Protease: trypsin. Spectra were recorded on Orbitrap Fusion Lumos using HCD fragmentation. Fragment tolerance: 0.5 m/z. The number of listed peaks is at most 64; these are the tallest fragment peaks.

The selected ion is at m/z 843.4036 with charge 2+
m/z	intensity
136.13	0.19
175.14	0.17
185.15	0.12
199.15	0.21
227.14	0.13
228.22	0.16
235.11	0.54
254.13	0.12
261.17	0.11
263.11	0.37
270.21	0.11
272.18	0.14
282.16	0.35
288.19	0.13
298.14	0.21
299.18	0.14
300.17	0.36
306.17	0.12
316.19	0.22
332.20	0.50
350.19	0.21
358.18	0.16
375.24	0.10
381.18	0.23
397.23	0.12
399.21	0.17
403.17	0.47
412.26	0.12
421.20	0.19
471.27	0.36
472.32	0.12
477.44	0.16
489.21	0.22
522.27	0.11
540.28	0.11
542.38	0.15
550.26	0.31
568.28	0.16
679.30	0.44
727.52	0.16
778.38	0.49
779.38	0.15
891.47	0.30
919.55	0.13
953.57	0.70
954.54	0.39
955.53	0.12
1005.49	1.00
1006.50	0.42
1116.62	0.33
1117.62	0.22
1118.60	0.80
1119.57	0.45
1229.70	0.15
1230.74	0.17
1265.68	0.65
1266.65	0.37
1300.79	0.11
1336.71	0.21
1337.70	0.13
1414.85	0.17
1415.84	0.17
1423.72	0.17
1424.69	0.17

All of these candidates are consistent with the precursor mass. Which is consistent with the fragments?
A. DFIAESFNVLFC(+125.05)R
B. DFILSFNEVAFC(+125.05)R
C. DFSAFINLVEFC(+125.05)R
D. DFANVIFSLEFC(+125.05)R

It's C: DFSAFINLVEFC(+125.05)R. Per candidate, the matched b and y ions number 5 for A, 6 for B, 15 for C and 6 for D.

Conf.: 99%
Fragment matches: 175.14 = y1, 235.11 = a2, 263.11 = b2, 332.20 = b3-H2O, 350.19 = b3, 403.17 = y2, 421.20 = b4, 540.28 = a5, 550.26 = y3, 568.28 = b5, 679.30 = y4, 778.38 = y5, 779.38 = y5 13C, 891.47 = y6, 1005.49 = y7, 1006.50 = y7 13C, 1118.60 = y8, 1119.57 = y8 13C, 1265.68 = y9, 1266.65 = y9 13C, 1336.71 = y10, 1337.70 = y10 13C, 1423.72 = y11, 1424.69 = y11 13C